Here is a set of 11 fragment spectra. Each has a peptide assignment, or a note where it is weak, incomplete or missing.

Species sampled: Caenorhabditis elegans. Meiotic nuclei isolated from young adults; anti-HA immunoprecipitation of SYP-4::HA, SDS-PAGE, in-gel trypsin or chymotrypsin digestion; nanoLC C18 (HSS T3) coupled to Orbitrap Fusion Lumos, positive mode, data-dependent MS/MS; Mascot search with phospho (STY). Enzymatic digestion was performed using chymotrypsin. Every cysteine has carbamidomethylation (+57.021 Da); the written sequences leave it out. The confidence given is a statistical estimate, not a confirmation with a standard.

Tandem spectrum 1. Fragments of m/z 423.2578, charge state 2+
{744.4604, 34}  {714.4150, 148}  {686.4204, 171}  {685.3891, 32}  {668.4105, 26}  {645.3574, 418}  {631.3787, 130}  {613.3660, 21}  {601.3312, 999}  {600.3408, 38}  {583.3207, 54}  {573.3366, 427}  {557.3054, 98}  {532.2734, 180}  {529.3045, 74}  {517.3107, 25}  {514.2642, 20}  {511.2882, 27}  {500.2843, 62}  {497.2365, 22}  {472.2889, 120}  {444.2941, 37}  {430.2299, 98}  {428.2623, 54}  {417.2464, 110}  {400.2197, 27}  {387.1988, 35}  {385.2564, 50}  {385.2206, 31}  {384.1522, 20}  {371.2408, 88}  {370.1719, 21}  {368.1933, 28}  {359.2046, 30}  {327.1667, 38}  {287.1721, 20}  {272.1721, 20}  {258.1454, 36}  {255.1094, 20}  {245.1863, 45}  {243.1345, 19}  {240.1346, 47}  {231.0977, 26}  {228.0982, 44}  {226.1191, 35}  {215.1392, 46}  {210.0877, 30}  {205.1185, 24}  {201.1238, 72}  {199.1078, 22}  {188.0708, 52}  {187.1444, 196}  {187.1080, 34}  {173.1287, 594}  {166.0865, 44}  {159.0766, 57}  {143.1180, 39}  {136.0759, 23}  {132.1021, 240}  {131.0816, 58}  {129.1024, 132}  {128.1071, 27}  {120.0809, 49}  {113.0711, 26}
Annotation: 132.1021: y1 +L | 245.1863: y2 +L | 631.3787: y5 +RTE | 744.4604: y6 +L | 215.1392: b2 +TL | 371.2408: b3 +R | 472.2889: b4 +T | 601.3312: b5 +E | 714.4150: b6 +L | 613.3660: y5-H2O | 583.3207: b5-H2O | 187.1444: a2 | 444.2941: a4 | 573.3366: a5 | 686.4204: a6 | 387.1988: internal-RTE | 500.2843: internal-LRTE
Matches: {"TLRTELL": "55%", "TLRETLL": "40%"}
More than one sequence is compatible with the scan.
Observed mass: 844.501 Da

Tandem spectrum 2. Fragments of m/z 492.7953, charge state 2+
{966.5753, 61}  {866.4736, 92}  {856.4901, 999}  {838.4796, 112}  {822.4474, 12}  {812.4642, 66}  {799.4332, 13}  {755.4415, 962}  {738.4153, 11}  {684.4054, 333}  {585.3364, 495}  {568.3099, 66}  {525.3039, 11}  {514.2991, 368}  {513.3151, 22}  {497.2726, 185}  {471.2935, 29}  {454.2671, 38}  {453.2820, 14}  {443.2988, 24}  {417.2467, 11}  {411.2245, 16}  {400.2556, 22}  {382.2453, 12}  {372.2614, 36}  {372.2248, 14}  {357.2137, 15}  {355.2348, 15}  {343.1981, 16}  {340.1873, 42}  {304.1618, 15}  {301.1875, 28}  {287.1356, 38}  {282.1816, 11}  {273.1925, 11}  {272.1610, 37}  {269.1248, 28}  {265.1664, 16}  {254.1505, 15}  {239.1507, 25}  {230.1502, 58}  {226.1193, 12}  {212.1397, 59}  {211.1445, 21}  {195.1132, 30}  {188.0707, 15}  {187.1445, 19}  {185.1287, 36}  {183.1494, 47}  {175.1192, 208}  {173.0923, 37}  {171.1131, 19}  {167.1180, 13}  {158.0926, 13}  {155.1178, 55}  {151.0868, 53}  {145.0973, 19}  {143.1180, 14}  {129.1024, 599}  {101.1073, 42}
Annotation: -
Matches: unknown
Observed mass: 983.576 Da

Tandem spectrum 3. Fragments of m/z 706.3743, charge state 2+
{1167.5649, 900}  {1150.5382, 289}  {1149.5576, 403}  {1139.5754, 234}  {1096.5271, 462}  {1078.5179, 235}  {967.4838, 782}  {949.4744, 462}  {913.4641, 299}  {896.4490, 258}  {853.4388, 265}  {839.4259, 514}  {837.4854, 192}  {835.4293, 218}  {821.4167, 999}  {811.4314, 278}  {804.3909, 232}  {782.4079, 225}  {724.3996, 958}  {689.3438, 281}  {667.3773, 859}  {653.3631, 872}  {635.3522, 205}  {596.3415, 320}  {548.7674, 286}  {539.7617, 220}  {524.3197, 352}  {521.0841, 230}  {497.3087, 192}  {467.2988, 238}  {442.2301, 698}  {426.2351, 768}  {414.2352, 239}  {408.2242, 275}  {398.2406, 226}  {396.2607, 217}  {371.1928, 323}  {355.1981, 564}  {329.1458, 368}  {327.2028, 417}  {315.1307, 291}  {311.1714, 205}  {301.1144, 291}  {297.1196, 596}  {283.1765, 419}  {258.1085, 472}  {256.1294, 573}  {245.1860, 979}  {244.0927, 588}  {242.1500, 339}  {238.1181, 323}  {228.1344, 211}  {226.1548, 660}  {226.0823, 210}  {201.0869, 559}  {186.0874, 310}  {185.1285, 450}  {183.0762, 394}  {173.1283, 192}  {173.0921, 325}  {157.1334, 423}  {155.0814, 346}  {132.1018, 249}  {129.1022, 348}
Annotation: 132.1018: y1 +L | 245.1860: y2 +L | 201.0869: b2 +EA | 315.1307: b3 +N | 839.4259: b8 | 967.4838: b9 +Q | 1096.5271: b10 +E | 548.7674: b10++ | 1167.5649: b11 +A | 183.0762: b2-H2O | 297.1196: b3-H2O | 821.4167: b8-H2O | 949.4744: b9-H2O | 1078.5179: b10-H2O | 539.7617: b10-H2O++ | 1149.5576: b11-H2O | 1150.5382: b11-NH3 | 173.0921: a2 | 811.4314: a8 | 1139.5754: a11 | 283.1765: internal-GPK | 301.1144: internal-NEG | 329.1458: internal-QEA | 371.1928: internal-LQE | 396.2607: internal-GPKL | 442.2301: internal-LQEA | 467.2988: internal-PKLQ | 596.3415: internal-PKLQE | 667.3773: internal-PKLQEA
Matches: {"EANEGPKLQEALL": "99%"}
Cleavages seen: 7 of 12; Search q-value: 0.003; From protein: Calponin-homology (CH) domain-containing protein (cpt-2, G5ECS9); Observed mass: 1410.734 Da

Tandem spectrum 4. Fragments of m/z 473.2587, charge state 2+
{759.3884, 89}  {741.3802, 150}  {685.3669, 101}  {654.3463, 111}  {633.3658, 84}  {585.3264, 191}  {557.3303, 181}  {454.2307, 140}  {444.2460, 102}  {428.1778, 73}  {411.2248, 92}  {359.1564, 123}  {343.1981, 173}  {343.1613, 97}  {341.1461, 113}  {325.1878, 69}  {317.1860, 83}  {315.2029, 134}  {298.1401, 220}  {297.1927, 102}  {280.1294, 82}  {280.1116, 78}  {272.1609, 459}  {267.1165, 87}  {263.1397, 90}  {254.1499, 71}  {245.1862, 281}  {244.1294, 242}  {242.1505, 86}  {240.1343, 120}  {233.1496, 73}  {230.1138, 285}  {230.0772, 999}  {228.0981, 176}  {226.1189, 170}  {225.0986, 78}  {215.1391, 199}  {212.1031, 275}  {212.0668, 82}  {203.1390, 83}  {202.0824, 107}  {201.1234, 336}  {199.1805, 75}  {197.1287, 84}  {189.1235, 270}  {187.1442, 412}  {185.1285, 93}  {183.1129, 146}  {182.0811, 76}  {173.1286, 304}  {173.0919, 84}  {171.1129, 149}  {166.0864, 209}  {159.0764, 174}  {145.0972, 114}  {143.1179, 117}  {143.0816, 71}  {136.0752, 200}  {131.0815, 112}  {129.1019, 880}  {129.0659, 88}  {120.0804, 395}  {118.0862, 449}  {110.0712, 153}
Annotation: -
Matches: no reliable match
Observed mass: 944.503 Da

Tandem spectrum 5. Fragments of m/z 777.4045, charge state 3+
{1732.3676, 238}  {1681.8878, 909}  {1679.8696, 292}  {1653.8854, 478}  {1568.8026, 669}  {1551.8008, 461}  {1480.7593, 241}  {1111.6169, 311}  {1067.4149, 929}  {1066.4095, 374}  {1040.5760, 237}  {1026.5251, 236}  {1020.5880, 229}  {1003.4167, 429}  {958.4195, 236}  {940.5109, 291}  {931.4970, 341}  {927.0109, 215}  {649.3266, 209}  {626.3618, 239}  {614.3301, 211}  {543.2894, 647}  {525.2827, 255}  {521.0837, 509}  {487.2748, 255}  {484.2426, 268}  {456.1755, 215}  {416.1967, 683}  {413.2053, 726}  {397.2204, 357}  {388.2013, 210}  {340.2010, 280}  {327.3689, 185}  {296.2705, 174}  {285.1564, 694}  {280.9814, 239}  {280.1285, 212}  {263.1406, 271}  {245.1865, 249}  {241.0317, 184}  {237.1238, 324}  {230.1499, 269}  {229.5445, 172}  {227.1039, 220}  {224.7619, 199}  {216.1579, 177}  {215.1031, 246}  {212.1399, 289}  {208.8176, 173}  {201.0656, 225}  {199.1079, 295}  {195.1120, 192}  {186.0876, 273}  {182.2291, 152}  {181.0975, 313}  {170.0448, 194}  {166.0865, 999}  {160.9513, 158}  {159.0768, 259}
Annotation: -
Matches: no confident match
Observed mass: 2329.192 Da

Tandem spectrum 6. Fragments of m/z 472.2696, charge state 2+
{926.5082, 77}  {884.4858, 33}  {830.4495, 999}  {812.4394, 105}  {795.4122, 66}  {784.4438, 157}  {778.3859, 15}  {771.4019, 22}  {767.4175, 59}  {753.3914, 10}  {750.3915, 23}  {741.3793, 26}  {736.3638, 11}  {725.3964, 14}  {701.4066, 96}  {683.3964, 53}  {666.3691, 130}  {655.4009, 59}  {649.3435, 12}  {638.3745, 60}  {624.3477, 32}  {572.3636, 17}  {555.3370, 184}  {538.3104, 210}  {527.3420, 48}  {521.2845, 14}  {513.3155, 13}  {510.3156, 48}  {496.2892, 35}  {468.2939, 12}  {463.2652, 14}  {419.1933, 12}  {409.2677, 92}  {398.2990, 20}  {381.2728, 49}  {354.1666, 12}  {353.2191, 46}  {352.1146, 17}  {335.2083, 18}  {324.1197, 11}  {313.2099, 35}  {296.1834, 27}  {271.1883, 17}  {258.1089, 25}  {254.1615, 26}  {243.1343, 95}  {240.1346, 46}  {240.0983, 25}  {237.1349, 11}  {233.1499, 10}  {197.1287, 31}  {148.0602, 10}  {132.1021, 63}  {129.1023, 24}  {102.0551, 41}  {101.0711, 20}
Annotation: 132.1021: y1 +L | 313.2099: b2 +RR | 555.3370: b4 +IE | 683.3964: b5 +Q | 812.4394: b6 +E | 243.1343: y2-H2O | 296.1834: b2-NH3 | 409.2677: b3-NH3 | 538.3104: b4-NH3 | 666.3691: b5-NH3 | 795.4122: b6-NH3 | 398.2990: a3 | 527.3420: a4 | 655.4009: a5 | 784.4438: a6 | 463.2652: precursor-H2O++ | 101.0711: imm(Q) | 102.0551: imm(E)
Matches: {"RRIEQEL": "70%", "none of these": "30%"}
Observed mass: 942.525 Da

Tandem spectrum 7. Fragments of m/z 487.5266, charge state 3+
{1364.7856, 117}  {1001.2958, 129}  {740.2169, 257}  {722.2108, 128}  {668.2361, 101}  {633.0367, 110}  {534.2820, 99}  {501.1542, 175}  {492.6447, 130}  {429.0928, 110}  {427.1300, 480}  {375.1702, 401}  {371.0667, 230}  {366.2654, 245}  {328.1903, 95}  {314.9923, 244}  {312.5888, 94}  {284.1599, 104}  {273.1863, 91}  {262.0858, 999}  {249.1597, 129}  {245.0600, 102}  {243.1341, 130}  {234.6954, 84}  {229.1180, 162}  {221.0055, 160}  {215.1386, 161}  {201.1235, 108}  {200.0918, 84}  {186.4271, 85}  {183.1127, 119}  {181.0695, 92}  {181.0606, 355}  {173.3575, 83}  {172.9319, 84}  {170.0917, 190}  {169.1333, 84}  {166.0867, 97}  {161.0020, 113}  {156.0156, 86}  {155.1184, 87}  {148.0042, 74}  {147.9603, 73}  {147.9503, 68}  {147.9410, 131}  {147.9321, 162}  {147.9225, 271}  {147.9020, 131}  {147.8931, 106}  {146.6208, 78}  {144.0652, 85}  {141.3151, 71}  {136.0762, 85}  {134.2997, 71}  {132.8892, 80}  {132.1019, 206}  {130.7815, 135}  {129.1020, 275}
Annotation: -
Matches: no peptide assigned
Observed mass: 1459.558 Da

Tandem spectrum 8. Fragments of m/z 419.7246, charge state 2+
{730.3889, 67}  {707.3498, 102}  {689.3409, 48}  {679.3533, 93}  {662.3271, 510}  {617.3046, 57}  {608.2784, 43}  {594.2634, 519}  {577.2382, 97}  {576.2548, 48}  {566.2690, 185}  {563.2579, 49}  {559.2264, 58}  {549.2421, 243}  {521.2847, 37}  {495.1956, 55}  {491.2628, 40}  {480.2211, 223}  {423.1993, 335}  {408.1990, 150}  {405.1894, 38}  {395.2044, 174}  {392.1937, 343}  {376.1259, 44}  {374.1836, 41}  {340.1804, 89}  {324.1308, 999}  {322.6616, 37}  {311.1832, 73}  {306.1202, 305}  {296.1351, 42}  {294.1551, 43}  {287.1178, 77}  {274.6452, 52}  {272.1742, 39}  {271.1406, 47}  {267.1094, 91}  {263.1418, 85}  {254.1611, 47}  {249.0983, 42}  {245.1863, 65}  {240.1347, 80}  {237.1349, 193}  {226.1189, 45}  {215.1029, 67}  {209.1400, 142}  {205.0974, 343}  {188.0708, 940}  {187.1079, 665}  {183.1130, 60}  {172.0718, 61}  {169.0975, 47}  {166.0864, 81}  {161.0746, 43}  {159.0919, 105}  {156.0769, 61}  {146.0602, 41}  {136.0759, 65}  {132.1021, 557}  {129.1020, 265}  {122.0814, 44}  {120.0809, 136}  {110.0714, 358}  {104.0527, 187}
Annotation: 132.1021: y1 +L | 245.1863: y2 +L | 324.1308: b3 +GEH | 423.1993: b4 +V | 480.2211: b5 +G | 594.2634: b6 +N | 707.3498: b7 +L | 306.1202: b3-H2O | 405.1894: b4-H2O | 576.2548: b6-H2O | 577.2382: b6-NH3 | 689.3409: b7-H2O | 296.1351: a3 | 395.2044: a4 | 566.2690: a6 | 679.3533: a7 | 271.1406: internal-VGN | 294.1551: internal-HVG | 408.1990: internal-HVGN | 110.0714: imm(H)
Matches: {"GEHVGNLL": "85%", "none of these": "15%"}
Cleavages seen: 5 of 7; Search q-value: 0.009; From protein: Fanconi anemia group I protein (CELE_D2030.3, P90790); Observed mass: 837.435 Da

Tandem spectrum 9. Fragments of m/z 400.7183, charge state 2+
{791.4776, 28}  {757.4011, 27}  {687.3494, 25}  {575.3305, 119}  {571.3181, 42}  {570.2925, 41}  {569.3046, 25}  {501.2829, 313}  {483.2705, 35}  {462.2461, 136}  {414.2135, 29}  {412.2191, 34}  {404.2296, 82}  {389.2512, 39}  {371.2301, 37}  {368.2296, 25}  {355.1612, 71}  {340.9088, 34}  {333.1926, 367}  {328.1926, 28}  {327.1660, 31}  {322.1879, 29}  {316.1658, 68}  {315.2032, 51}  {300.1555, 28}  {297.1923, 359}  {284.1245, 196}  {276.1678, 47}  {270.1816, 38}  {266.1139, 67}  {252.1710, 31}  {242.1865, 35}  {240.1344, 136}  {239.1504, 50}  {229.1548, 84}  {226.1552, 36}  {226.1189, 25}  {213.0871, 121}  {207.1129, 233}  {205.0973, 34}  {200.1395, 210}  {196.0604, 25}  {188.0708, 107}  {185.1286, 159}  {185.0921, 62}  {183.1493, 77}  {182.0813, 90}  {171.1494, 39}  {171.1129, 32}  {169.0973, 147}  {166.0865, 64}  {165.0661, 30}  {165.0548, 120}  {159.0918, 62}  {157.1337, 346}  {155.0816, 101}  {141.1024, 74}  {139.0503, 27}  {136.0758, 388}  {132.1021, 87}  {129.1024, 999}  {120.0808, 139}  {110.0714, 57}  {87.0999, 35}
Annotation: 205.0973: y1 +W | 333.1926: y2 +K | 404.2296: y3 +A | 501.2829: y4 +P | 687.3494: y6 +AD | 185.1286: b2 +IA | 300.1555: b3 +D | 316.1658: y2-NH3 | 483.2705: y4-H2O | 157.1337: a2 | 284.1245: internal-ADP | 297.1923: internal-PAK | 355.1612: internal-ADPA | 412.2191: internal-DPAK | 159.0918: imm(W)
Matches: {"IADPAKW": "95%"}
Cleavages seen: 6 of 6; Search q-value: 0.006; From protein: Peptidase S1 domain-containing protein (try-14, Q9GPA1); Observed mass: 799.422 Da

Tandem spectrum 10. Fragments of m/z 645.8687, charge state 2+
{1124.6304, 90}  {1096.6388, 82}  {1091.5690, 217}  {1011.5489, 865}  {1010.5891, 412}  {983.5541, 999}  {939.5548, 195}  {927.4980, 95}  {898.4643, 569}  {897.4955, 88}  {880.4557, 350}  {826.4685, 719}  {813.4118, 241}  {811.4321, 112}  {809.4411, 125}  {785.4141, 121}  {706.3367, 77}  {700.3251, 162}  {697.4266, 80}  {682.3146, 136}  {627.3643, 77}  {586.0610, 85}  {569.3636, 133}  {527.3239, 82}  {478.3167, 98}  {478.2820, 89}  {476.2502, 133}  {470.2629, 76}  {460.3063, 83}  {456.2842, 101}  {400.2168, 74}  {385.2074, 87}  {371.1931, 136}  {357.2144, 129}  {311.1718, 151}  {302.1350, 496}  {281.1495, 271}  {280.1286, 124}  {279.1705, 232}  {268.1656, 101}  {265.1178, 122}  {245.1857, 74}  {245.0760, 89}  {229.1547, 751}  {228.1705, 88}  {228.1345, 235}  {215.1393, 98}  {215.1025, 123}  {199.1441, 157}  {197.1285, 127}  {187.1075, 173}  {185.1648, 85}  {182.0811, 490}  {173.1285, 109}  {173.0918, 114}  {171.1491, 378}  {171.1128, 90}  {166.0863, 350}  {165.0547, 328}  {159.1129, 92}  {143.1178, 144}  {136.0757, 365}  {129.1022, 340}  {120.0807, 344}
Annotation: 182.0811: y1 +Y | 281.1495: y2 +V | 228.1705: b2 +VK | 357.2144: b3 +E | 456.2842: b4 +V | 569.3636: b5 +L | 697.4266: b6 +Q | 826.4685: b7 +E | 939.5548: b8 +I | 1010.5891: b9 +A | 809.4411: b7-NH3 | 371.1931: internal-LQE | 470.2629: internal-EVLQ | 136.0757: imm(Y)
Matches: {"VKEVLQEIAVY": "99%"}
Cleavages seen: 9 of 10; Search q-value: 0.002; From protein: General transcription factor IIF subunit 2 (gtf-2f2, Q8MYM8); Observed mass: 1289.723 Da

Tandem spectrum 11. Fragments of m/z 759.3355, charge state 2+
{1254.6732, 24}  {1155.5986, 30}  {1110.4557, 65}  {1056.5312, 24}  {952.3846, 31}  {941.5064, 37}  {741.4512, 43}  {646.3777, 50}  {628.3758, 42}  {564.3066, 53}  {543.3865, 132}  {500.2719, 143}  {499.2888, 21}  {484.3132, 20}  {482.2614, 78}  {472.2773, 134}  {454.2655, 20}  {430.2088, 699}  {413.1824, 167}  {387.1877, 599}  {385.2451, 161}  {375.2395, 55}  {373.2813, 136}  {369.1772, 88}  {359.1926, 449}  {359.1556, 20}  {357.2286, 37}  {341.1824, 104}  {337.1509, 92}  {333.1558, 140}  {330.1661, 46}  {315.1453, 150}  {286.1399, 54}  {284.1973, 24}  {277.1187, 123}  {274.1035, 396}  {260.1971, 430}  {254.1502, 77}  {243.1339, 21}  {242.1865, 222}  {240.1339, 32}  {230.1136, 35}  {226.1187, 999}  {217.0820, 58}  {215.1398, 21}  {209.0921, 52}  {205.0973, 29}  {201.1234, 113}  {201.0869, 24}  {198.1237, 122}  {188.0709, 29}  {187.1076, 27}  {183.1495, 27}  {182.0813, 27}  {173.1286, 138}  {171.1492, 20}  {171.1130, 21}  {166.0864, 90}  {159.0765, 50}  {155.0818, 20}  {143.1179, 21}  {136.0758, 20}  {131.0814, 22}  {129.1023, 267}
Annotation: 205.0973: y1 +W | 171.1130: b2 +AV | 286.1399: b3 +D | 387.1877: b4 +T | 500.2719: b5 +I | 369.1772: b4-H2O | 482.2614: b5-H2O | 143.1179: a2 | 359.1926: a4 | 472.2773: a5
Matches: {"AVDTIM[Oxidation]AMDTTFW": "35%", "SAAEEKTYDDIEF": "25%", "none of these": "40%"}
More than one sequence is compatible with the scan.
Observed mass: 1516.656 Da